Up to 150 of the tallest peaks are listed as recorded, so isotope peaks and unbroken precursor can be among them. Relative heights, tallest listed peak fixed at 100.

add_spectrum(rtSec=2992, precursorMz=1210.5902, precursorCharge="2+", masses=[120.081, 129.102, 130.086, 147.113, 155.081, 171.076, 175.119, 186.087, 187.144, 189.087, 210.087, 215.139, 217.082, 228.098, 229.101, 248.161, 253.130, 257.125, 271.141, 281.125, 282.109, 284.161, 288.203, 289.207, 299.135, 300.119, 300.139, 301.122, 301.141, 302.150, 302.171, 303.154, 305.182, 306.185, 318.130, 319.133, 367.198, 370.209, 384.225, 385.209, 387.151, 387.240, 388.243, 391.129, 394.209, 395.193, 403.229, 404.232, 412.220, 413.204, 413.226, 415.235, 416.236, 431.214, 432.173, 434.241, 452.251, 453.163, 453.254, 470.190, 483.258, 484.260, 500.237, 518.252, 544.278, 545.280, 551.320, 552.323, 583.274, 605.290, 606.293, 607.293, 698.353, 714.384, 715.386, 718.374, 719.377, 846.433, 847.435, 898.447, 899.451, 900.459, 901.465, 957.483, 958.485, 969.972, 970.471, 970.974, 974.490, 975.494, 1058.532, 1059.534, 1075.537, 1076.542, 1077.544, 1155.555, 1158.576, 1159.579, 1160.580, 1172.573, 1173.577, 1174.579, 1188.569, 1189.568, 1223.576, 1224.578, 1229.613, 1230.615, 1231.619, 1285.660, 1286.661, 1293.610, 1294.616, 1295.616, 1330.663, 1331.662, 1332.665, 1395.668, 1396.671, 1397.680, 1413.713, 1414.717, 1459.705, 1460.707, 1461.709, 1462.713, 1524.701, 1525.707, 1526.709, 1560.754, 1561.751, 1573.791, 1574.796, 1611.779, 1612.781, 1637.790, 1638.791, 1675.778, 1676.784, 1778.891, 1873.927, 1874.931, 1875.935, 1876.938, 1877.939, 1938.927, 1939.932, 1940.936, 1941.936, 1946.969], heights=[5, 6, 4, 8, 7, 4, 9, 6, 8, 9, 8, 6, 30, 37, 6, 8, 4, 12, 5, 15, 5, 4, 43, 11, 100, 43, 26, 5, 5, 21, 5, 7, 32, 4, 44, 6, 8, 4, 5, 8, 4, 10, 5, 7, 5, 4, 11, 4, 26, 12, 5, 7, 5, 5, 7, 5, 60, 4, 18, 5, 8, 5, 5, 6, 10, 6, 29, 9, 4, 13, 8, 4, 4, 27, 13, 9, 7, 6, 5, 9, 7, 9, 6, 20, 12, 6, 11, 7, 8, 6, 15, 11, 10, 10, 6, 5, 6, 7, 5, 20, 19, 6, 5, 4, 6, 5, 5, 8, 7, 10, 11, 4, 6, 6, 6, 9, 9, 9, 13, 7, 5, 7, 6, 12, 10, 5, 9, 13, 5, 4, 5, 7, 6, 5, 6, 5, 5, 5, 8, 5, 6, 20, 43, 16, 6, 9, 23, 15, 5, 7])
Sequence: [+42.0106]-ANAIAPGFIETAM[+15.9949]TQQLSDDIR
How sure: 70%
Close rivals: [+42.0106]-ANAIAP[+15.9949]GFIETAMTQQLSDDIR [15%]
From protein: 3-oxoacyl-[acyl-carrier-protein] reductase (fabG, A0A0H5BA35)
Position in protein: 181-202
Taxon: Prevotella intermedia
Precursor neutral mass: 2419.166 Da
Fragment ions for the first candidate: 120.081 -> imm(F) | 175.119 -> y1 | 210.087 -> b2-H2O | 228.098 -> b2 | 229.101 -> b2 M+1 | 271.141 -> a3 | 281.125 -> b3-H2O | 282.109 -> b3-NH3 | 288.203 -> y2 | 289.207 -> y2 M+1 | 299.135 -> b3 | 300.139 -> b3 M+1 | 301.141 -> b3 M+2 | 302.150 -> int(PGF) | 303.154 -> int(PGF) M+1 | 370.209 -> int(QQL) | 384.225 -> a4 | 394.209 -> b4-H2O | 395.193 -> b4-NH3 | 403.229 -> y3 | 404.232 -> y3 M+1 | 412.220 -> b4 | 413.226 -> b4 M+1 | 415.235 -> int(PGFI) | 483.258 -> b5 | 484.260 -> b5 M+1 | 544.278 -> int(PGFIE) | 545.280 -> int(PGFIE) M+1 | 605.290 -> y5 | 606.293 -> y5 M+1 | 607.293 -> y5 M+2 | 718.374 -> y6 | 719.377 -> y6 M+1 | 846.433 -> y7 | 847.435 -> y7 M+1 | 974.490 -> y8 | 975.494 -> y8 M+1 | 1075.537 -> y9 | 1076.542 -> y9 M+1 | 1077.544 -> y9 M+2 | 1158.576 -> y10-CH4SO | 1159.579 -> y10-CH4SO M+1 | 1160.580 -> y10-CH4SO M+2 | 1229.613 -> y11-CH4SO | 1293.610 -> y11 | 1294.616 -> y11 M+1 | 1295.616 -> y11 M+2 | 1330.663 -> y12-CH4SO | 1331.662 -> y12-CH4SO M+1 | 1332.665 -> y12-CH4SO M+2 | 1459.705 -> y13-CH4SO | 1873.927 -> y17-CH4SO

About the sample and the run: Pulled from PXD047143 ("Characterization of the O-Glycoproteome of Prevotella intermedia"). The sample was prepared from Prevotella intermedia ATCC 25611 = DSM 20706. The sample: strain: ATCC 25611. Peptides were produced with trypsin as the protease. For these measurements the instrument was Orbitrap Fusion Lumos and fragmentation was done by HCD.